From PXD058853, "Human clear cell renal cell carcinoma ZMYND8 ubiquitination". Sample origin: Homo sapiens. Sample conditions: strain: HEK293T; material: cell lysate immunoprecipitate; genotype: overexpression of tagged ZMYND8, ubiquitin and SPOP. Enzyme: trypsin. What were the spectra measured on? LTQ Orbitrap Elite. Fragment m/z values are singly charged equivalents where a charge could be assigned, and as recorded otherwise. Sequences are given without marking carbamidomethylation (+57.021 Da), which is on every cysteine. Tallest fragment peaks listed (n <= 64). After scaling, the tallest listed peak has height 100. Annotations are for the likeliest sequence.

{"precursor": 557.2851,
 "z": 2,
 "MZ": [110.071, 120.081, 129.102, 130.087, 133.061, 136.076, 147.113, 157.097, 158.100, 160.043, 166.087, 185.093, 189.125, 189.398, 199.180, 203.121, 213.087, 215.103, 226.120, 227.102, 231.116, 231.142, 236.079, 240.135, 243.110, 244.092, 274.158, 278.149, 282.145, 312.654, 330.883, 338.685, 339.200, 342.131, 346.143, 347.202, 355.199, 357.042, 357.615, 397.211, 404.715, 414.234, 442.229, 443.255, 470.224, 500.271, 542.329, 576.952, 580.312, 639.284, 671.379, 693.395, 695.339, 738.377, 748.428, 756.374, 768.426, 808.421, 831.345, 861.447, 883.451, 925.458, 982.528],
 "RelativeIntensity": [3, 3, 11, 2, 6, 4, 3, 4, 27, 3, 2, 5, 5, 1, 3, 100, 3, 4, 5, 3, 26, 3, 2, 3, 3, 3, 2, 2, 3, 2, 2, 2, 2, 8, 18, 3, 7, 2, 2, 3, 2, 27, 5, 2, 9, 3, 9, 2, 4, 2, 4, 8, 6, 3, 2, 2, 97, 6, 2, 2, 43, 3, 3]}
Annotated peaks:
DP-CO internal	185.09
y2	189.13
a2	203.12
DP internal	213.09
VD internal	215.10
PQ internal	226.12
PE internal	227.10
b2	231.12
PQL internal	339.20
DPE internal	342.13
b3	346.14
PEK internal	355.20
y4-NH3	397.21
y4	414.23
y8^2	442.23
DPEK internal	470.22
y5	542.33
PEKPQ internal	580.31
y6	671.38
PEKPQL internal	693.40
y7	768.43
y8	883.45
y9	982.53
Possible identities:
1) MVDPEKPQLG (confidence 99%)
PTMs: none
Chemical formula: C48H80N12O16S
Theoretical neutral mass: 1112.5536 Da
Explained intensity: 74%
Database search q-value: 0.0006
Source protein: Poly [ADP-ribose] polymerase 1 (PARP1, P09874)
Species: Homo sapiens
Measured neutral mass: 1112.556 Da